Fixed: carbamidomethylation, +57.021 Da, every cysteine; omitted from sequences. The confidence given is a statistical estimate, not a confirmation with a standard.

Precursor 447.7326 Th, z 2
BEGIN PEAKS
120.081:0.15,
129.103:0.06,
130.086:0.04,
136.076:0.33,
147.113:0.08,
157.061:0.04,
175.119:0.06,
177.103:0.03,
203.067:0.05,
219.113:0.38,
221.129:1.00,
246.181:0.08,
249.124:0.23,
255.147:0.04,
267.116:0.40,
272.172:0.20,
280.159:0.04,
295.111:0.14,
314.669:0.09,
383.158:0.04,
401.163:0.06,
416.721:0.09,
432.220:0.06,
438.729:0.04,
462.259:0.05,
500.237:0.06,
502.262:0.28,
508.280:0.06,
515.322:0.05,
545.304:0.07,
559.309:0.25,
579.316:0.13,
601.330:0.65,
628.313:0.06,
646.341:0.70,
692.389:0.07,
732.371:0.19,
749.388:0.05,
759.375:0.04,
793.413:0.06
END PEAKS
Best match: TFSPSEVK (0.99)
Chemical formula: C40H63N9O14
Calculated monoisotopic mass: 893.4494 Da
Mass error: +1.3 ppm
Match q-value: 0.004
Observed mass: 893.451 Da
Termini: one end was not made by the enzyme
Fragment matches:
m/z 147.11: y1+ +K
m/z 246.18: y2+ +V
m/z 462.26: y4+ +SE
m/z 559.31: y5+ +P
m/z 280.16: y5++
m/z 646.34: y6+ +S
m/z 793.41: y7+ +F
m/z 249.12: b2+ +TF
m/z 129.10: y1-H2O+
m/z 130.09: y1-NH3+
m/z 314.67: y6-H2O++
m/z 221.13: a2+
m/z 438.73: precursor-H2O++
m/z 120.08: immonium F

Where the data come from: The sample under study is from Scophthalmus maximus. The sample: material: liver lipid droplets; time: 48 hours post-injection; treatment: PBS injection (control). Digestion of the proteins employed trypsin. Acquisition: HCD on Q Exactive HF.